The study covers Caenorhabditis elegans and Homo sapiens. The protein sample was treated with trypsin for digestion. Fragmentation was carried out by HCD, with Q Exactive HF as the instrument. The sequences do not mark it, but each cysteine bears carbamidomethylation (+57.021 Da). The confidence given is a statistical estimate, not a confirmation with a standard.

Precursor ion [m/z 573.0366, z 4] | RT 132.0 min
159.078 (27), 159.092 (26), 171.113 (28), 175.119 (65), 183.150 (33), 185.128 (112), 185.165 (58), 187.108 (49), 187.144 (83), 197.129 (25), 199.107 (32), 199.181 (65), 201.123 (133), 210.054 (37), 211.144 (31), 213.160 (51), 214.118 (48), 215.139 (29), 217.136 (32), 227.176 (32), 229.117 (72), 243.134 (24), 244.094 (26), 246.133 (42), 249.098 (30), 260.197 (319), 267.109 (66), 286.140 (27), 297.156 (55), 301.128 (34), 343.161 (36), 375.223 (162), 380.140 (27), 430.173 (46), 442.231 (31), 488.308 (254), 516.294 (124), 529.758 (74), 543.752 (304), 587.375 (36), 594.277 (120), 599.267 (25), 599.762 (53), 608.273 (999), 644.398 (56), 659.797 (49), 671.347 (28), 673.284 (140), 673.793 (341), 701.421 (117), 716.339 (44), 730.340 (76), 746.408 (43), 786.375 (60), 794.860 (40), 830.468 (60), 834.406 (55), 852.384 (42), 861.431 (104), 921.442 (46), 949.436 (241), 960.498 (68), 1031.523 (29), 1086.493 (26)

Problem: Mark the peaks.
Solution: y2 (260.197), y3 (375.223), y4 (488.308), y5 (587.375), y6 (644.398), y7 (701.421), y8 (830.468), b6 (673.284), b7 (786.375), b8 (949.436), b9 (1086.493), b9^2 (543.752), b10^2 (608.273), b11^2 (673.793), b12^2 (730.340), b13^2 (794.860), b10-H2O^2 (599.267), b10-NH3^2 (599.762), a8 (921.442), internal VI-CO (185.165), internal DL-CO (201.123), internal VI (213.160), internal GGV (214.118), internal IE-CO (215.139), internal DL (229.117), internal IE (243.134), internal EGG (244.094), internal HE-H2O (249.098), internal HE (267.109), internal YH (301.128), internal NDL (343.161), internal YHE (430.173)

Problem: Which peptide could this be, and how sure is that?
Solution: TREGNDLYHEMIEGGVIDLK
ID confidence: 99%

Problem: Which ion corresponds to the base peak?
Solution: It is b10^2 at m/z 608.273: the first 10 residues (TREGNDLYHE), charge 2+.

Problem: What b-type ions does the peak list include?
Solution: b6, b7, b8, b9, b10, b11, b12 and b13.

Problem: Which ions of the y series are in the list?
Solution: y2, y3, y4, y5, y6, y7 and y8.